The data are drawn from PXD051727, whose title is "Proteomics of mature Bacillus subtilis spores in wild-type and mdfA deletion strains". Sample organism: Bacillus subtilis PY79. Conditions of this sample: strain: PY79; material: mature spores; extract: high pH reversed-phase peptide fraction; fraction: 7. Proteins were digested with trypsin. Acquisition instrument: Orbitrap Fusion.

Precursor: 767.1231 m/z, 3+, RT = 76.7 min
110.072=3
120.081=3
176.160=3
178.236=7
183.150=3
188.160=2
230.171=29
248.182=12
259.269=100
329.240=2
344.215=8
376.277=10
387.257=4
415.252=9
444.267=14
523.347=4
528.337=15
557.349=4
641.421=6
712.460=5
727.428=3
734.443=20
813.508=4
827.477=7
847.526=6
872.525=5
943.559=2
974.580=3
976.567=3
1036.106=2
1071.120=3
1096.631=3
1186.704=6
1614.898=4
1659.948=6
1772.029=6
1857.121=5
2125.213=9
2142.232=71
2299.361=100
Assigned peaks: {"376.277": "y1+", "523.347": "y2+", "734.443": "y4+", "847.526": "y5+", "976.567": "y6+", "1186.704": "y8+", "1772.029": "y14+", "344.215": "b1+", "415.252": "b2+", "528.337": "b3+", "641.421": "b4+", "712.460": "b5+", "813.508": "b6+", "1096.631": "b9-NH3+", "387.257": "a2+", "2299.361": "p+", "120.081": "imm F", "230.171": "intact tag"}
Suggested sequence: [+229.1629]-NAIIATGSRPIELPNFK[+229.1629], 99%
Mods: a TMT 6/10/11-plex tag on the N-terminus and a TMT 6/10/11-plex tag on K17
Molecular formula: C99[13C]8H177N25[15N]2O28
Calculated mass: 2298.3465 Da
Explained intensity: 47%
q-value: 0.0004
Protein: Dihydrolipoyl dehydrogenase (pdhD, P21880)
Position in protein: 142-158
Taxon: Bacillus subtilis
Measured neutral mass: 2298.347 Da
Residues whose order the peaks leave open: G7-R9, P10-I11, P14-N15